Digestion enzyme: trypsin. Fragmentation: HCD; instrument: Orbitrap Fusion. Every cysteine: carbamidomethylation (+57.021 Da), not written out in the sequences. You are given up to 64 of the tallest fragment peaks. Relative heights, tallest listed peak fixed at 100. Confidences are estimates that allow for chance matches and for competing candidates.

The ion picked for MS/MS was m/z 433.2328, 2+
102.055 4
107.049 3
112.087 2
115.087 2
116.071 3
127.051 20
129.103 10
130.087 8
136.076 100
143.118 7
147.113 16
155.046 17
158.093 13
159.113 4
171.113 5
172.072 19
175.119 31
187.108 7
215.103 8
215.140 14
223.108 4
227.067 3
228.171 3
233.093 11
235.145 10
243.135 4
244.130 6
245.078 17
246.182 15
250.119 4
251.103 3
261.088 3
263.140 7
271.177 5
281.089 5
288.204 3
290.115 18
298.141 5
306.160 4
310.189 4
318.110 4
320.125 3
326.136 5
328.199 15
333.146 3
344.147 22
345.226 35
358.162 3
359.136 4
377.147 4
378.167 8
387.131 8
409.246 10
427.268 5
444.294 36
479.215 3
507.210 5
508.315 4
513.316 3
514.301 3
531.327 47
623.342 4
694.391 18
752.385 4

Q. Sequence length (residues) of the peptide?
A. A total of 8 residues.

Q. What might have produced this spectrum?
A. GNYSVGLR
Confidence: probable

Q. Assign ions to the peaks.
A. 175.119 = y1 | 288.204 = y2 | 345.226 = y3 | 444.294 = y4 | 531.327 = y5 | 694.391 = y6 | 172.072 = b2 | 158.093 = y1-17 | 271.177 = y2-17 | 328.199 = y3-17 | 427.268 = y4-17 | 513.316 = y5-18 | 514.301 = y5-17 | 155.046 = b2-17 | 318.110 = b3-17 | 143.118 = GL-28 internal | 159.113 = SV-28 internal | 171.113 = GL internal | 187.108 = SV internal | 223.108 = YS-28 internal | 233.093 = YS-18 internal | 244.130 = SVG internal | 251.103 = YS internal | 112.087 = immonium R-17 | 136.076 = immonium Y
Further peaks fit a co-eluting peptide: IEDVYVK (2+), giving 147.113 = y1 | 243.135 = b2 | 246.182 = y2 | 358.162 = b3 | 409.246 = y3 | 508.315 = y4 | 623.342 = y5 | 752.385 = y6